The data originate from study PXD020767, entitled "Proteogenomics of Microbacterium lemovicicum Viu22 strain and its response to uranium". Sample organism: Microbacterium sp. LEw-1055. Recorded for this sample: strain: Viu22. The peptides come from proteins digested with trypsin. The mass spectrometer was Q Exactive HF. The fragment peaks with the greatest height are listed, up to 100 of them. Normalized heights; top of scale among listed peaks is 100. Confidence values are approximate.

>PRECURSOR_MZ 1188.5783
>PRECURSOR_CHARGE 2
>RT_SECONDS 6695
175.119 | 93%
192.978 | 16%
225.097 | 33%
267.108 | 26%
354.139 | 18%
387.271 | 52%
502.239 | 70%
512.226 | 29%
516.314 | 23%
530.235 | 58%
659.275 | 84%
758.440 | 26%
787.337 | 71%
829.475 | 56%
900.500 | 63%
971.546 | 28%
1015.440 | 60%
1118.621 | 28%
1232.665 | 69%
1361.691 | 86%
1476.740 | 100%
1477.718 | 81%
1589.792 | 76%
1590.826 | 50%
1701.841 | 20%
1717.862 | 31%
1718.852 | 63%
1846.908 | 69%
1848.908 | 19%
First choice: ASFSHEQLDENFAAALEEIVR (confidence 99%)
Formula: C104H158N28O36 | Error: +1.1 ppm | Intensity explained: 88% | Precursor neutral mass: 2375.142 Da | Order taken from the database: A1-H5, L16-E17, I19-V20
Explained peaks:
175.12,y1
225.10,internal-SH
267.11,internal-HE
354.14,internal-SHE
387.27,y3
502.24,a5
512.23,b5-18
516.31,y4
530.24,b5
659.28,b6
758.44,y6
787.34,b7
829.48,y7
900.50,y8
971.55,y9
1015.44,b9
1118.62,y10
1232.67,y11
1361.69,y12
1476.74,y13
1589.79,y14
1717.86,y15
1718.85,y15 isotope
1846.91,y16